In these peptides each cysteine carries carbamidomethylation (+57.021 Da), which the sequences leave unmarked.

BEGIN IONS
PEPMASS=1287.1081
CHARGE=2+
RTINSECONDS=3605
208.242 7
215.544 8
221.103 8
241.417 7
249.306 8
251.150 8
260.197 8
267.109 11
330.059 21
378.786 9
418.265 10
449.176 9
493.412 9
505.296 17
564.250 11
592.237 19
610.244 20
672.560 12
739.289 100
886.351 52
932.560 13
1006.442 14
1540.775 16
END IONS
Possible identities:
1. EVDEHEFFYSQETGGTIVSSALK: 0.90
Molecular formula: C114H169N27O41
Theoretical neutral mass: 2572.1969 Da
Intensity explained: 64%
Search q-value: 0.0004
Precursor neutral mass: 2572.202 Da
Fragment matches:
mz,ion
260.197,y2
418.265,y4
505.296,y5
1540.775,y15
610.244,b5
739.289,b6
886.351,b7
592.237,b5-H2O
267.109,internal-EH

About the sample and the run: Proteins were proteolysed with trypsin.